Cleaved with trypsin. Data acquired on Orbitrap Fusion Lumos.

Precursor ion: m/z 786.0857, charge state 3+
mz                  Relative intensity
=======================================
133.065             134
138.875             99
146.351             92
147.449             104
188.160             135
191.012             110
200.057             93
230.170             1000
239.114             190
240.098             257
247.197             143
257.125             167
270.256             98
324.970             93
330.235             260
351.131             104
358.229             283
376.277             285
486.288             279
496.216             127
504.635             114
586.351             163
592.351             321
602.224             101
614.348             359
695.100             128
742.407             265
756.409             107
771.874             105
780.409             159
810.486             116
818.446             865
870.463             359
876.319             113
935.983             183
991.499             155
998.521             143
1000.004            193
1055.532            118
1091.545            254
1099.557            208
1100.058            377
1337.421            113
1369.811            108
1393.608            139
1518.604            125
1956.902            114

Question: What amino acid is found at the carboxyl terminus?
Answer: Lysine (K).

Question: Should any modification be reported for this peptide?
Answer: Reportable modification: yes; a TMT 6/10/11-plex tag on the N-terminus and a TMT 6/10/11-plex tag on K15.

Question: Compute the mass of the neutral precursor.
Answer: 2355.235 Da, found by subtracting 1.00728 from the m/z and multiplying the difference by 3.

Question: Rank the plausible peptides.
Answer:
1) [TMT6plex]-QQQQQQQQQRPESEK[TMT6plex] | 99%

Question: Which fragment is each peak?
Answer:
* 376.277 = y1
* 592.351 = y3
* 818.446 = y5
* 935.983 = y13++
* 1000.004 = y14++
* 358.229 = b1
* 486.288 = b2
* 614.348 = b3
* 742.407 = b4
* 870.463 = b5
* 998.521 = b6
* 991.499 = y14-NH3++
* 330.235 = a1
* 586.351 = a3
* 780.409 = precursor-NH3+++
* 257.125 = int QQ
* 230.170 = cleaved tag

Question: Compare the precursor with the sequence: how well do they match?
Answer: We calculate m/z 786.0838, so the error is +2.4 ppm.

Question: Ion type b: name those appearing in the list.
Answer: b1, b2, b3, b4, b5 and b6.

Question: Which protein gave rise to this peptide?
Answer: ATP-dependent RNA helicase DHX29 (Dhx29, Q6PGC1), residues 499 to 513.